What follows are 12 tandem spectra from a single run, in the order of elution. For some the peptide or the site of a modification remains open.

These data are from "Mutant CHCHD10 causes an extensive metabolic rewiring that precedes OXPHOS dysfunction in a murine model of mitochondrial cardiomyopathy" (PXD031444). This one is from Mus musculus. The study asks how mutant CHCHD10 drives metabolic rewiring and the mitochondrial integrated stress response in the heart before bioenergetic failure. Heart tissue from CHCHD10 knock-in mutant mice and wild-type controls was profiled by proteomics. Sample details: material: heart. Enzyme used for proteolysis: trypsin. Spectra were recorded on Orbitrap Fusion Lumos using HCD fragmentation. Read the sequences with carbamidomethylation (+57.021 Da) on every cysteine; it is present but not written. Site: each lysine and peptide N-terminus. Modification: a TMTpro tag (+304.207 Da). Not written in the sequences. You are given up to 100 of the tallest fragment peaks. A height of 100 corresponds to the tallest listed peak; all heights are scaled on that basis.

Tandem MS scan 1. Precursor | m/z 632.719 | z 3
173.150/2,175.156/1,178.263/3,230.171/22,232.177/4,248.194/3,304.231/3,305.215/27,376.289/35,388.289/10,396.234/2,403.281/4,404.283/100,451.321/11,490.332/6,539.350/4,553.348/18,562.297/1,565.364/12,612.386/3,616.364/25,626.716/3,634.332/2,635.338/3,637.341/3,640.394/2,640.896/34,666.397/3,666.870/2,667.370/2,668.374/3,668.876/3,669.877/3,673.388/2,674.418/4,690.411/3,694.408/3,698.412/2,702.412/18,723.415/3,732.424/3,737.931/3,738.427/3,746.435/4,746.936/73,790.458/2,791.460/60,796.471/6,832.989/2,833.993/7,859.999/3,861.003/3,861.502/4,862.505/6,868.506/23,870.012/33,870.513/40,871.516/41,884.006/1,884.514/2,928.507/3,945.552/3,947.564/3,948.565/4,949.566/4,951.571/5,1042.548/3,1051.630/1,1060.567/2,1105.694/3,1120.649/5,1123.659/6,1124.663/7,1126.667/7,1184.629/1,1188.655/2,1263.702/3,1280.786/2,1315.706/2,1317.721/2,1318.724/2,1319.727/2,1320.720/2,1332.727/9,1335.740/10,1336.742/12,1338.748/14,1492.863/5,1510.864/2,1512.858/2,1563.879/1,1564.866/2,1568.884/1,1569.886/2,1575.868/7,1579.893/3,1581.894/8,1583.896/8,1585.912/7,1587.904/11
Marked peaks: 305.215 tag ion | 376.289 a1 | 396.234 y4^2 | 404.283 b1 | 451.321 y1 | 490.332 internal-GK | 553.348 b5^2 | 565.364 y2 | 612.386 y5^2 | 616.364 b3 | 626.716 precursor-H2O^3 | 640.896 y6^2 | 666.397 b7^2 | 673.388 b4 | 694.408 y3 | 698.412 y7^2 | 702.412 internal-PDGK | 723.415 b8^2 | 737.931 y8-H2O^2 | 738.427 y8-NH3^2 | 746.936 y8^2 | 791.460 y4 | 928.507 internal-PDGKPE | 1105.694 b5 | 1280.786 y6 | 1492.863 y8
Suggested sequence: VPDGKPENK
Posterior probability: 0.99
Alternatives: nothing close
Modifications: only the fixed ones
Backbone bonds with an ion: 8 of 8
Organism: Mus musculus

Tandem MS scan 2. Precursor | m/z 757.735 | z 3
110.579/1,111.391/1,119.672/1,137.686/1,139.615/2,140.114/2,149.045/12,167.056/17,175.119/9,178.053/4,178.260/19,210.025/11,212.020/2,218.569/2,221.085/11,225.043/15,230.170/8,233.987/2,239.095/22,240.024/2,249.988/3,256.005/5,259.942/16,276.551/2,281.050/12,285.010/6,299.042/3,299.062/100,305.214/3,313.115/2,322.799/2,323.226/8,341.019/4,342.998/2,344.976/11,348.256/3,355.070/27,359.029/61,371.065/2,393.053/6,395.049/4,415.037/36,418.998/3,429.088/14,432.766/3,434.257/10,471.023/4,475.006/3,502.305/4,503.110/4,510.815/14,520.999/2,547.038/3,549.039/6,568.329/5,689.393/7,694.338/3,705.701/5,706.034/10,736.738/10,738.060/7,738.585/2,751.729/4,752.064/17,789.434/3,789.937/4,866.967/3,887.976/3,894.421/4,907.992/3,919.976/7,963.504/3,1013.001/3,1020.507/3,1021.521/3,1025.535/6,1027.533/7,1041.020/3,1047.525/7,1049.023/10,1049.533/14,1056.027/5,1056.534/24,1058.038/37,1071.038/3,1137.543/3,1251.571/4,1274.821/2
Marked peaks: 175.119 y1 | 305.214 tag ion | 434.257 b1 | 502.305 y5-NH3^2 | 510.815 y5^2 | 568.329 y6^2 | 689.393 y8^2 | 694.338 b3 | 751.729 precursor-H2O^3 | 752.064 precursor-NH3^3 | 789.434 y10^2 | 789.937 y10^2 isotope | 894.421 b5 | 1251.571 b8
Suggested sequence: EMEAELEDERKQR
Posterior probability: 0.90
Alternatives: nothing close
Modifications: only the fixed ones
Backbone bonds with an ion: 6 of 12
Organism: Mus musculus

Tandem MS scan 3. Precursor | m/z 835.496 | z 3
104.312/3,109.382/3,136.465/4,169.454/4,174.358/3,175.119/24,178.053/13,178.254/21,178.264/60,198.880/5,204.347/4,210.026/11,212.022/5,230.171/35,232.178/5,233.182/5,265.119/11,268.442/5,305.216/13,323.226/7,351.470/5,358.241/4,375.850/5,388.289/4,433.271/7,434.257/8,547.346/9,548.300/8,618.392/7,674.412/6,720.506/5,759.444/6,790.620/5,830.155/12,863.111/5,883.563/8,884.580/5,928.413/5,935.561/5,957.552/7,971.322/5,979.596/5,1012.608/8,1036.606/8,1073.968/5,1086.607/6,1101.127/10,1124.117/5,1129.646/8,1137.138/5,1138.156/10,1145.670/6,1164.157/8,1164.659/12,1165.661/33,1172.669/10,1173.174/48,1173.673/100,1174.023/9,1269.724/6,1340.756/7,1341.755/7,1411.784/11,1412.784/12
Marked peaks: 175.119 y1 | 305.216 tag ion | 434.257 b1 | 547.346 b4^2 | 548.300 b2 | 618.392 b6^2 | 720.506 y3 | 883.563 y4 | 1012.608 y5 | 1269.724 y7 | 1340.756 y8 | 1341.755 y8 isotope | 1411.784 y9 | 1412.784 y9 isotope
Suggested sequence: ENLKAAQEEYIKR
Posterior probability: 0.99
Alternatives: nothing close
Modifications: only the fixed ones
Backbone bonds with an ion: 9 of 12

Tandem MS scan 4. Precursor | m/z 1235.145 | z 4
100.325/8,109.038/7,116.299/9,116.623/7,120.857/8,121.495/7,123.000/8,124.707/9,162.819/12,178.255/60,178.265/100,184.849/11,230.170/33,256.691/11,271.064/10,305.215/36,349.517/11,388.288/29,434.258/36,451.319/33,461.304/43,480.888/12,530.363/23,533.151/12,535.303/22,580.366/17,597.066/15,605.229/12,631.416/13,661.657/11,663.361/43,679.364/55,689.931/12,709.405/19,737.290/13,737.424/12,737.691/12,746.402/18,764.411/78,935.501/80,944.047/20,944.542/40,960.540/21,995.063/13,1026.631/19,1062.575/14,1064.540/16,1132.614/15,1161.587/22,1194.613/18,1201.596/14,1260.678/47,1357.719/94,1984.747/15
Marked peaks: 305.215 tag ion | 434.258 b1 | 451.319 y1 | 530.363 internal-PK | 535.303 b2 | 580.366 y2 | 663.361 b3 | 679.364 y9^2 | 709.405 y3 | 746.402 b4-H2O | 764.411 b4 | 935.501 y5 | 944.047 y11^2 | 944.542 y11^2 isotope | 960.540 b6 | 1064.540 y6 | 1132.614 b8 | 1260.678 b9 | 1357.719 b10
Suggested sequence: ETQTPVTAQPKEDEEEEDDVATPKPPVEPEEEK
Posterior probability: 0.90
Alternatives: nothing close
Modifications: only the fixed ones
Backbone bonds with an ion: 15 of 32
Organism: Mus musculus

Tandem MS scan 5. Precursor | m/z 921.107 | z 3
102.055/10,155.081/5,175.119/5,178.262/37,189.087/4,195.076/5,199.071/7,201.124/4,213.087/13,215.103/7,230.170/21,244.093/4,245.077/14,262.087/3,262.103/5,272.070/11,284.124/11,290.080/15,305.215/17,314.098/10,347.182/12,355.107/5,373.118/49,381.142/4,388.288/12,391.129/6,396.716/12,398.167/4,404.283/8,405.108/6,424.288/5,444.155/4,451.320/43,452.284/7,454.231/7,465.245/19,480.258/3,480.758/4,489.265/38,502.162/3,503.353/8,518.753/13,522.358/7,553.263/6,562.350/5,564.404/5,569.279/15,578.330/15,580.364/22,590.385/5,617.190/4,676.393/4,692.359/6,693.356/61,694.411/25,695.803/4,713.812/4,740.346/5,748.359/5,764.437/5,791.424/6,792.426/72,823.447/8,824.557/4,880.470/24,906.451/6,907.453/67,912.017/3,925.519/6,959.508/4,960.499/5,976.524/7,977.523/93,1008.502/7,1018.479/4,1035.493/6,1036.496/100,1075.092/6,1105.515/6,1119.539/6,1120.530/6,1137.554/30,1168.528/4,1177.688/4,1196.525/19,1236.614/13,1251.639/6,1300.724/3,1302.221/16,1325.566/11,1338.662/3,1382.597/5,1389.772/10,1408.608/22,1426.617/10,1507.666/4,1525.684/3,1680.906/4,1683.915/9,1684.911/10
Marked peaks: 102.055 immonium E | 155.081 internal-PG | 201.124 internal-TV | 215.103 internal-DV | 244.093 internal-EN | 245.077 internal-DE | 262.087 internal-EC-CO | 272.070 internal-EC-H2O | 284.124 internal-PGE | 290.080 internal-EC | 305.215 tag ion | 373.118 internal-CET-H2O | 391.129 internal-CET | 398.167 internal-PGEN | 405.108 internal-DEC | 444.155 internal-CPGE | 451.320 y1 | 465.245 b1 | 480.258 y6-H2O^2 | 480.758 y6-H2O^2 isotope | 489.265 y6^2 | 562.350 y2-H2O | 569.279 y7^2 | 578.330 b2 | 580.364 y2 | 676.393 y3-H2O | 693.356 b3 | 694.411 y3 | 792.426 b4 | 823.447 y4 | 880.470 y5 | 907.453 b5 | 959.508 y6-H2O | 960.499 y6-NH3 | 977.523 y6 | 1008.502 a6 | 1018.479 b6-H2O | 1036.496 b6 | 1119.539 y7-H2O | 1120.530 y7-NH3 | 1137.554 y7 | 1168.528 a7 | 1196.525 b7 | 1236.614 y8 | 1325.566 b8 | 1408.608 b9-H2O | 1426.617 b9 | 1507.666 b10-H2O | 1525.684 b10
Suggested sequence: CLDVDECETVVCPGENEK
Posterior probability: 0.99
Alternatives: nothing close
Modifications: only the fixed ones
Backbone bonds with an ion: 17 of 17
Organism: Mus musculus

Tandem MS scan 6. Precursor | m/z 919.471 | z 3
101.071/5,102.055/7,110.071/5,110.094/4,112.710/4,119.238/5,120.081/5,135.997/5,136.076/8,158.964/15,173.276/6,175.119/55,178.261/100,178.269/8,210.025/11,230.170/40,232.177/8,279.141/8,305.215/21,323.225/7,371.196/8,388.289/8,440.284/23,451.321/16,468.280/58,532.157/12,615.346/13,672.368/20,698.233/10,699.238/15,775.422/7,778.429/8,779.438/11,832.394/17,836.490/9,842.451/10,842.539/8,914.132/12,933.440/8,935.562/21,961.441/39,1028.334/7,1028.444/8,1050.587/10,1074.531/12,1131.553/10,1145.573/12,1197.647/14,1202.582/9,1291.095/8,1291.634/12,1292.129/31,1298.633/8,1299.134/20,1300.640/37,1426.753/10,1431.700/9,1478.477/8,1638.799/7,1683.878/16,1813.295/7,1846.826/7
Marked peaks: 101.071 immonium Q | 102.055 immonium E | 120.081 immonium F | 136.076 immonium Y | 175.119 y1 | 305.215 tag ion | 440.284 a1 | 468.280 b1 | 615.346 b2 | 672.368 b3 | 832.394 b4 | 836.490 y4 | 933.440 a5 | 935.562 y5 | 961.441 b5 | 1050.587 y6 | 1074.531 b6 | 1131.553 b7 | 1197.647 y7 | 1202.582 b8 | 1291.634 b17^2 | 1292.129 b17^2 isotope | 1426.753 y9 | 1431.700 b10
Suggested sequence: YFGCELGAQTQFDVKNDR
Posterior probability: 0.99
Alternatives: nothing close
Modifications: only the fixed ones
Backbone bonds with an ion: 15 of 17
Organism: Mus musculus

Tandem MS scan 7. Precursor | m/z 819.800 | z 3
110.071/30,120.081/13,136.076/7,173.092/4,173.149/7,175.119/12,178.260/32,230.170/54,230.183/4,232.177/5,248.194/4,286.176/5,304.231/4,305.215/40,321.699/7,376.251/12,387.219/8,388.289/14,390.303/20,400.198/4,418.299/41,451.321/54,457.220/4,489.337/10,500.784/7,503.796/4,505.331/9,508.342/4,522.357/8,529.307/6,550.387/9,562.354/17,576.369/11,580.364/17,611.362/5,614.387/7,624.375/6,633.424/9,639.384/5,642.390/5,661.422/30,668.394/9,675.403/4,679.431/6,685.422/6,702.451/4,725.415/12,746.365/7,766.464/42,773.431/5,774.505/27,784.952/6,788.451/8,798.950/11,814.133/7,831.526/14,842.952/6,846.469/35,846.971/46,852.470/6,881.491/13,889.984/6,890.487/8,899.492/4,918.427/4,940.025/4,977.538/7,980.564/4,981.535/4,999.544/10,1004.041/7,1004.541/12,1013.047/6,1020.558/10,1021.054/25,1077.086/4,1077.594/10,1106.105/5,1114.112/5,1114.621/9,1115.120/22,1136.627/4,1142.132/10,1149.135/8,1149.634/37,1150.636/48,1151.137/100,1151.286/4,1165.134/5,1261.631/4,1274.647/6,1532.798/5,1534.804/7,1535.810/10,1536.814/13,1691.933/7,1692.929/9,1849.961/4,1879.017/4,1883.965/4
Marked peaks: 136.076 immonium Y | 305.215 tag ion | 390.303 a1 | 418.299 b1 | 451.321 y1 | 505.331 b2 | 562.354 b3 | 580.364 y2 | 624.375 b9^2 | 633.424 a4 | 661.422 b4 | 679.431 y3 | 766.464 y4 | 774.505 b5 | 814.133 precursor-NH3^3 | 831.526 b6 | 846.469 b13^2 | 846.971 b13^2 isotope | 881.491 y5 | 889.984 b14^2 | 890.487 b14^2 isotope | 980.564 y6 | 1004.041 b16^2 | 1004.541 b16^2 isotope | 1020.558 y16^2 | 1691.933 b13 | 1692.929 b13 isotope | 1879.017 y14-NH3
Suggested sequence: ISGVIGPYRETVDSVEK
Posterior probability: 0.99
Alternatives: nothing close
Modifications: only the fixed ones
Backbone bonds with an ion: 13 of 16
Organism: Mus musculus

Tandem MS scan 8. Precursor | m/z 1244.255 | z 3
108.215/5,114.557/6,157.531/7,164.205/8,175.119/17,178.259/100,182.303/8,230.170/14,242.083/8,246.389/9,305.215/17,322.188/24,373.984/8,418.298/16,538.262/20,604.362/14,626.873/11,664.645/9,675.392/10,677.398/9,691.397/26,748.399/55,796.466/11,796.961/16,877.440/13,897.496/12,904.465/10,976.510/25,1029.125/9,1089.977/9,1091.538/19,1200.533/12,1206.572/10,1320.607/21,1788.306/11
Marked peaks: 175.119 y1 | 305.215 tag ion | 322.188 y2 | 418.298 b1 | 538.262 y4 | 604.362 b3 | 626.873 b6^2 | 691.397 b7^2 | 748.399 y6 | 796.466 b9^2 | 796.961 b9^2 isotope | 877.440 y7 | 897.496 b11^2 | 976.510 y8 | 1091.538 y9 | 1206.572 y10 | 1320.607 y11
Suggested sequence: LGEESKEPLSDEDEEDNDDVEPISEFR
Posterior probability: 0.99
Alternatives: nothing close
Modifications: only the fixed ones
Backbone bonds with an ion: 15 of 26
Organism: Mus musculus

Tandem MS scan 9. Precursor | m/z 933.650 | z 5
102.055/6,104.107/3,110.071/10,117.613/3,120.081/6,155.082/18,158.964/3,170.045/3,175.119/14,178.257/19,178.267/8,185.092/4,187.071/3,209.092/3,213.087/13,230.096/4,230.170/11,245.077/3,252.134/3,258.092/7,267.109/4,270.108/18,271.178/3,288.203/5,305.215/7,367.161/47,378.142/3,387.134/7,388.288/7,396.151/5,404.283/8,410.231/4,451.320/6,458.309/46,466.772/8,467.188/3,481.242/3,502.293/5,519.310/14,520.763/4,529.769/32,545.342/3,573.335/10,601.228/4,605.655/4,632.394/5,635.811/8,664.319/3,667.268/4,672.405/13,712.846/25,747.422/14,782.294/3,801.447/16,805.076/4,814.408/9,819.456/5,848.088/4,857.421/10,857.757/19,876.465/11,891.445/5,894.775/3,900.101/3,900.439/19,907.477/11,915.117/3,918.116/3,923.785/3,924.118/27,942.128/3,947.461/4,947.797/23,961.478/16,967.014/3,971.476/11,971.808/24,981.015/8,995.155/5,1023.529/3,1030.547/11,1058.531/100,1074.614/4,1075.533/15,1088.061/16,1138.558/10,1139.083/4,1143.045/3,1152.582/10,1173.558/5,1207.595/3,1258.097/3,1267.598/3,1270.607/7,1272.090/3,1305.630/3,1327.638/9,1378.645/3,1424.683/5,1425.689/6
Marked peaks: 102.055 immonium E | 110.071 immonium H | 120.081 immonium F | 155.082 internal-PG | 175.119 y1 | 185.092 internal-PD-CO | 187.071 internal-GE | 213.087 internal-PD | 230.096 internal-PC-CO | 245.077 internal-DE | 252.134 internal-PGP | 258.092 internal-PC | 267.109 internal-EH | 270.108 internal-GPD | 271.178 y2-NH3 | 288.203 y2 | 305.215 tag ion | 367.161 internal-PGPD | 378.142 internal-EHE-H2O | 387.134 internal-PCE | 396.151 internal-EHE | 404.283 b1 | 458.309 y4 | 467.188 internal-HEEA | 481.242 y8^2 | 519.310 b2 | 520.763 y9-H2O^2 | 529.769 y9^2 | 573.335 y5 | 601.228 internal-PCEVD | 632.394 b3 | 635.811 y11^2 | 664.319 y12^2 | 672.405 y6 | 712.846 y13^2 | 747.422 b4 | 801.447 y7 | 814.408 b15^3 | 857.421 b16^3 | 857.757 b16^3 isotope | 876.465 b5 | 900.439 b17^3 | 907.477 b10^2 | 924.118 b18^3 | 947.797 b19^3 | 961.478 y8 | 971.476 b20^3 | 971.808 b20^3 isotope | 981.015 b11^2 | 995.155 b21^3 | 1023.529 b6 | 1030.547 b12^2 | 1058.531 y9 | 1088.061 b13^2 | 1138.558 b7 | 1152.582 b14^2 | 1173.558 y10 | 1267.598 b8 | 1270.607 y11 | 1327.638 y12 | 1424.683 y13 | 1425.689 y13 isotope
Suggested sequence: VDIDEFDENKFVDEHEEAAAAAGEPGPDPCEVDGLLR
Posterior probability: 0.99
Alternatives: nothing close
Modifications: only the fixed ones
Backbone bonds with an ion: 32 of 36
Organism: Mus musculus

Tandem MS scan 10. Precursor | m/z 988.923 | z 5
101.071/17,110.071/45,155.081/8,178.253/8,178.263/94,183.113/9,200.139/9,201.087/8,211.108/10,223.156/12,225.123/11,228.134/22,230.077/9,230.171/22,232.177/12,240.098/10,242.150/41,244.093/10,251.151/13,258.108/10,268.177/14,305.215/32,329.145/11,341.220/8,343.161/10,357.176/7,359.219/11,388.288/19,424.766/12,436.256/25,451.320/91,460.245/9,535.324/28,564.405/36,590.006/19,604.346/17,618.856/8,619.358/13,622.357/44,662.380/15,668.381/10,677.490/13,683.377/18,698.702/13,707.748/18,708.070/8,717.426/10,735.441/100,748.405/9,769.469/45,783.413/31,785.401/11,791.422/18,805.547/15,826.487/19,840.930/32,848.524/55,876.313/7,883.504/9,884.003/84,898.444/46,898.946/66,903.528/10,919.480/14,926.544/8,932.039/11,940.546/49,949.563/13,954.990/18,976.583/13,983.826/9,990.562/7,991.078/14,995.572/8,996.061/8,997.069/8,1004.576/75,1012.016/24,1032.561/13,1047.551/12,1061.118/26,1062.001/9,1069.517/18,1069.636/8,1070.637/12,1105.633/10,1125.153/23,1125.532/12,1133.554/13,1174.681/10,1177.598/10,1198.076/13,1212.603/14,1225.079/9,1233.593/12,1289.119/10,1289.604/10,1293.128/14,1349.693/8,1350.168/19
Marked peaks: 101.071 immonium Q | 200.139 internal-QV-CO | 201.087 internal-AE | 228.134 internal-QV | 230.077 internal-ND | 240.098 internal-QE-H2O | 242.150 internal-LQ | 244.093 internal-QD | 258.108 internal-QE | 305.215 tag ion | 329.145 internal-QAE | 341.220 internal-LQV | 343.161 internal-NDL | 357.176 internal-DLQ | 436.256 b1 | 451.320 y1 | 535.324 b2 | 564.405 y2 | 604.346 b3-H2O | 618.856 y7^2 | 622.357 b3 | 662.380 internal-KND | 677.490 y3 | 683.377 y8^2 | 717.426 b4-H2O | 735.441 b4 | 769.469 b8^2 | 783.413 y10^2 | 791.422 internal-EKND | 805.547 y4 | 826.487 b9^2 | 840.930 y11^2 | 848.524 b5 | 884.003 b10^2 | 932.039 b11-NH3^2 | 940.546 b11^2 | 976.583 b6 | 995.572 b12-H2O^2 | 996.061 b12-NH3^2 | 1004.576 b12^2 | 1061.118 b13^2 | 1105.633 b7 | 1125.153 b14^2 | 1174.681 b15^2
Suggested sequence: MVSLLQEKNDLQLQVQAEQDNLNDAEERCDQLIK
Posterior probability: 0.99
Alternatives: nothing close
Modifications: only the fixed ones
Backbone bonds with an ion: 23 of 33
Organism: Mus musculus

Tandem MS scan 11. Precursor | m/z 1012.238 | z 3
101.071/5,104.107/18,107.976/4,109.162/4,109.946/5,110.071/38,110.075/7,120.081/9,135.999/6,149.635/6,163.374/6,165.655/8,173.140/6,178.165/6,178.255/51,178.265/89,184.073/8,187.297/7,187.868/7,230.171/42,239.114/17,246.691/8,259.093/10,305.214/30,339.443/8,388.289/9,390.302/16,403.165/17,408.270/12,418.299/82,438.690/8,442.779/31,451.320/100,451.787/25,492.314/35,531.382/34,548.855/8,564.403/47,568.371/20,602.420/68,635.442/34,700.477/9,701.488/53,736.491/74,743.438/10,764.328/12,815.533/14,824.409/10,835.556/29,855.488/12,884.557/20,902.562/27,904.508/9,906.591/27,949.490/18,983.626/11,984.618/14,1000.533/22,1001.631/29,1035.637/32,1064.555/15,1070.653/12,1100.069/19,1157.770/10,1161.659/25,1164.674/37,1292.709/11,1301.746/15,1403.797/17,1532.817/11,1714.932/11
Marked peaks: 305.214 tag ion | 390.302 a1 | 418.299 b1 | 451.320 y1 | 531.382 b2 | 564.403 y2 | 815.533 b5 | 855.488 b10^2 | 884.557 b6-H2O | 902.562 b6 | 1292.709 b17^2
Suggested sequence: LIGNLSEKDMSM[+15.9949]LEERIK
Posterior probability: 0.50
Alternatives: LIGNLSEKDM[+15.9949]SMLEERIK (0.10); none of these (0.40)

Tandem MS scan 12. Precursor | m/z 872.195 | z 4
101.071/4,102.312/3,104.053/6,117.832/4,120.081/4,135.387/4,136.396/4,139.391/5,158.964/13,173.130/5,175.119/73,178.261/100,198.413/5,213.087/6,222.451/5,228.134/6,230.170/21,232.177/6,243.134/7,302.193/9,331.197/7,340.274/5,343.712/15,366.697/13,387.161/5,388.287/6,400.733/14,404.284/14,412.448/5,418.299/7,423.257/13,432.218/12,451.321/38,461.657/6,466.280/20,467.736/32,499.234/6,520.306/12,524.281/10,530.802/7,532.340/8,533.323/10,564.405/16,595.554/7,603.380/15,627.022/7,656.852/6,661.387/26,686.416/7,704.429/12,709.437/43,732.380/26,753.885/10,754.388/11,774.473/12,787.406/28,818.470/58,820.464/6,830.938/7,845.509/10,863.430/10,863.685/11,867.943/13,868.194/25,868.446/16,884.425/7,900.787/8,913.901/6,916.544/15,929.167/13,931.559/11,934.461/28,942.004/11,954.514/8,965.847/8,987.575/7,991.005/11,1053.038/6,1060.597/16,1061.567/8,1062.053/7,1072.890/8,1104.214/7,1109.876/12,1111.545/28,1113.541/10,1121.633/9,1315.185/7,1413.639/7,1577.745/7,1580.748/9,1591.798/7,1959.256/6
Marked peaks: 101.071 immonium Q | 104.053 immonium M | 120.081 immonium F | 175.119 y1 | 520.306 b2 | 709.437 y6 | 732.380 b4 | 830.938 y11^2 | 863.430 b5 | 867.943 precursor-NH3^4 | 868.194 precursor-NH3^4 isotope | 868.446 precursor-NH3^4 2nd isotope | 934.461 b6 | 1053.038 y15-NH3^2 | 1061.567 y15^2 | 1113.541 y9
Suggested sequence: SQPDMAIM[+15.9949]AVNTFVKDCEDPNPLIR
Posterior probability: 0.90
Alternatives: nothing close
Modifications: oxidation on M8
Backbone bonds with an ion: 9 of 24
Organism: Mus musculus